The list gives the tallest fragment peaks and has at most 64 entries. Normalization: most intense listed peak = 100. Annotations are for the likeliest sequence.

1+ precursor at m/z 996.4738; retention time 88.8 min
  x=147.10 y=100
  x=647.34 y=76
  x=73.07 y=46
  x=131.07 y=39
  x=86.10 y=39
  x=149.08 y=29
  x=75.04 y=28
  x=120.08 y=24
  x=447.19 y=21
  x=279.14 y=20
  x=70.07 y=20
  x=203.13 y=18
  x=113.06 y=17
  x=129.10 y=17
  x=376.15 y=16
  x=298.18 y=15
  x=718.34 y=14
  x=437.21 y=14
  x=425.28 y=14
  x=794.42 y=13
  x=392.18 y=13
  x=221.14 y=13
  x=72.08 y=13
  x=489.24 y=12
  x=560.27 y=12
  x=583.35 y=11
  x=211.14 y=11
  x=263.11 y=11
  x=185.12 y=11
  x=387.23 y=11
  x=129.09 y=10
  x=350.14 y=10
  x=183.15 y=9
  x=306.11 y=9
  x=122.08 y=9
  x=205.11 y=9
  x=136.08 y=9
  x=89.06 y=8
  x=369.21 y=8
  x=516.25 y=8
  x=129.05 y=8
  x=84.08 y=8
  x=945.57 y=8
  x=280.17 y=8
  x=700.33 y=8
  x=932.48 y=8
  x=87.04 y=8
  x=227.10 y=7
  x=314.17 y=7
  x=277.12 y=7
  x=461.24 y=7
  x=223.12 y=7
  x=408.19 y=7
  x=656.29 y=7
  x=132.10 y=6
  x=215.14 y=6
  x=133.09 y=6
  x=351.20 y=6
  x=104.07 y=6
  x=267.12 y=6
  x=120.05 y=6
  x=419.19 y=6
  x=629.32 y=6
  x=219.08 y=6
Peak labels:
132.10 → y(1)+
279.14 → y(2)+
437.21 → y(4)+
647.34 → y(6)+
794.42 → y(7)+
350.14 → b(3)+
447.19 → b(4)+
560.27 → b(5)+
718.34 → b(7)+
215.14 → y(2)-CH4SO+
419.19 → y(4)-H2O+
583.35 → y(6)-CH4SO+
700.33 → b(7)-H2O+
932.48 → prec-CH4SO+
280.17 → int. PLS-H2O
298.18 → int. PLS
306.11 → int. SAM[Oxidation]
369.21 → int. PLSA
516.25 → int. PLSAM[Oxidation]
70.07 → imm(P)
86.10 → imm(L/I)
120.08 → imm(F)
Top hit: SDFPLSAM[Oxidation]L
Assignment confidence: 99%
Competing matches: none found
Modifications: oxidation on M8 | Calculated monoisotopic mass: 995.4634 Da | Error: +3.2 ppm | Protein: Mannose-1-phosphate guanylyltransferase regulatory subunit alpha (GMPPA, Q96IJ6) | Order taken from the database: S1-D2, S6-A7

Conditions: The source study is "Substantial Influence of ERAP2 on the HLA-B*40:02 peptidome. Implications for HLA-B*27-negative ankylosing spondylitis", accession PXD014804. The origin of the sample is Homo sapiens. Sample details: strain: HMy2.C1R transfected with HLA-B*40:02; material: B lymphoblastoid cells; extract: HLA class I-bound peptides (W6/32 immunoaffinity, acid elution). Digestion protocol: none (no protease). Fragmentation by HCD; spectra measured on Q Exactive.